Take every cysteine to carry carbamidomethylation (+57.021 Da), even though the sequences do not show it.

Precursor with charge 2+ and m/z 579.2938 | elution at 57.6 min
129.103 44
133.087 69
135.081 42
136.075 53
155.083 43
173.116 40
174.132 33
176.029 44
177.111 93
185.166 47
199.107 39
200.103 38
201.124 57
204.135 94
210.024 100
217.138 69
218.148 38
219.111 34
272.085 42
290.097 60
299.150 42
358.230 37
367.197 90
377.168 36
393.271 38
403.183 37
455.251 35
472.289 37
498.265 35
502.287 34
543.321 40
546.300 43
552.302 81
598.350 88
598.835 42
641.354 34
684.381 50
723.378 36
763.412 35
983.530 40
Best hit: SSDLAAFVYGK (prob. 0.99)
Mods: none | Chemical formula: C53H80N12O17 | Calculated monoisotopic mass: 1156.5764 Da | Error: -2.9 ppm | Share of listed intensity explained: 26% | Source protein: Bms1-type G domain-containing protein (CHLRE_10g445600v5, A0A2K3DAU6) | Position in protein: 581-591 | Precursor neutral mass: 1156.573 Da | Residues the ladder does not order: A6-V8, G10-K11
Ions assigned:
- 129.103: y1-H2O
- 136.075: imm(Y)
- 204.135: y2
- 272.085: b3-H2O
- 290.097: b3
- 367.197: y3
- 403.183: b4
- 684.381: y6
- 983.530: y9

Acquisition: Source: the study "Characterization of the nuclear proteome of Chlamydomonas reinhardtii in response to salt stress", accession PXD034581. Taxonomy: Chlamydomonas reinhardtii. The study examines how the green alga Chlamydomonas reinhardtii adapts to moderate salt stress, which raises neutral lipid content without slowing growth. Exponential-phase cultures were given 0.1 M NaCl or plain TAP medium for 24 hours, and the nuclear proteome was compared in three biological replicates per condition. Experimental condition: strain: CC-503 cw92 mt+; material: cells; extract: nuclear proteins; medium: TAP medium; time: 24 h. Digested with trypsin. Measured on maXis.